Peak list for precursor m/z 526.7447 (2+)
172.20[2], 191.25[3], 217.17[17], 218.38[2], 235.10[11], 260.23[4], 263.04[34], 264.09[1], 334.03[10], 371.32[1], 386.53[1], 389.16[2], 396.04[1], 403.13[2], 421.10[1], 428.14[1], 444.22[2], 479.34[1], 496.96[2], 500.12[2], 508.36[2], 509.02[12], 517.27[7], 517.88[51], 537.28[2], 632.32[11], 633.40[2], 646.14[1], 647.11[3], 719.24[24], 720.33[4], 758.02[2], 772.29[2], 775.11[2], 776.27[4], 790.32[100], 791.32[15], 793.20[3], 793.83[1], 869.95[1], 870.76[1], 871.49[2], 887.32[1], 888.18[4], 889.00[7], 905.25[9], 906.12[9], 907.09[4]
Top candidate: FDASNEEIK (prob. 99%)
Mods: none
Formula: C45H69N11O18
Mass error: -7.0 ppm
Organism: Oryza sativa
Labelled peaks:
172.20[2] ?, 191.25[3] ?, 217.17[17] ?, 218.38[2] ?, 235.10[11] a2, 260.23[4] y2, 263.04[34] b2, 264.09[1] ?, 334.03[10] b3, 371.32[1] ?, 386.53[1] ?, 389.16[2] ?, 396.04[1] ?, 403.13[2] ?, 421.10[1] ?, 428.14[1] ?, 444.22[2] ?, 479.34[1] ?, 496.96[2] ?, 500.12[2] ?, 508.36[2] ?, 509.02[12] ?, 517.27[7] b5-H2O, 517.88[51] p-H2O^2, 537.28[2] ?, 632.32[11] y5, 633.40[2] y5 isotope, 646.14[1] ?, 647.11[3] b6-NH3, 719.24[24] y6, 720.33[4] y6 isotope, 758.02[2] ?, 772.29[2] y7-H2O, 775.11[2] ?, 776.27[4] b7-NH3, 790.32[100] y7, 791.32[15] y7 isotope, 793.20[3] b7, 793.83[1] ?, 869.95[1] ?, 870.76[1] ?, 871.49[2] ?, 887.32[1] ?, 888.18[4] ?, 889.00[7] ?, 905.25[9] y8, 906.12[9] ?, 907.09[4] ?

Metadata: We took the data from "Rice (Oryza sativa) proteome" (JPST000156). The sample originates from Oryza sativa. Sample conditions: material: undifferentiated cultured cells; extract: tryptic digest; fraction: IEF fraction 1. The digest was prepared with trypsin. Source instrument: LTQ Orbitrap. Low-resolution MS/MS; allow 0.5 m/z on fragment masses.